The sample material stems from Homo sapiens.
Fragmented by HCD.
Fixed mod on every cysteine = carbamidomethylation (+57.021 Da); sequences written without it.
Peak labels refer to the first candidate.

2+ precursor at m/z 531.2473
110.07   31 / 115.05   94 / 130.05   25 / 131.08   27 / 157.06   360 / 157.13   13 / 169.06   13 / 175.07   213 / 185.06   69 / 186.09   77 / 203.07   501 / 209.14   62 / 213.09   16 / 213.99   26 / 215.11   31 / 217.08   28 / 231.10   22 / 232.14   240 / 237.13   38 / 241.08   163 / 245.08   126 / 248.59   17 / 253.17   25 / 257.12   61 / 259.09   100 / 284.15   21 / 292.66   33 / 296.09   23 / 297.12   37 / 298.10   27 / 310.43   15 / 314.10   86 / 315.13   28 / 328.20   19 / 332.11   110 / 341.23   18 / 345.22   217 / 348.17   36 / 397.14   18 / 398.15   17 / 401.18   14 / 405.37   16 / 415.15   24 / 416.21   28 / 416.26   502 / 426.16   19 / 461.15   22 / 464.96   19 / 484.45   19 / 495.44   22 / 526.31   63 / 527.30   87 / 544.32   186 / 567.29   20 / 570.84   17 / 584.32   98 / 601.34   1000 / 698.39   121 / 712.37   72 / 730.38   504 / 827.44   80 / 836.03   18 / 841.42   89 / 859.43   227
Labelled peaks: y2 = 232.14, y3 = 345.22, y4 = 416.26, y5 = 544.32, y6 = 601.34, y7 = 730.38, y8 = 859.43, b2 = 203.07, b3 = 332.11, b4 = 461.15, y2-17 = 215.11, y3-17 = 328.20, y5-17 = 527.30, y6-17 = 584.32, y6-17^2 = 292.66, y7-18 = 712.37, y8-18 = 841.42, b2-18 = 185.06, b3-18 = 314.10, a2 = 175.07, int GQ = 186.09, int DE-28 = 217.08, int EE-28 = 231.10, int EE-18 = 241.08, int DE = 245.08, int GQA = 257.12, int EE = 259.09, int EGQ-18 = 297.12, int EGQ = 315.13, int ALR = 341.23
Proposed peptide: SDEEGQALRG (0.99)
Monoisotopic mass: 1060.4785 Da
Matched intensity: 78%
Bond coverage: 7 of 9
Protein match: Ras-related protein Rab-17 (RAB17, Q9H0T7)
Protein positions: 184-193
Taxon: Homo sapiens
Precursor neutral mass: 1060.480 Da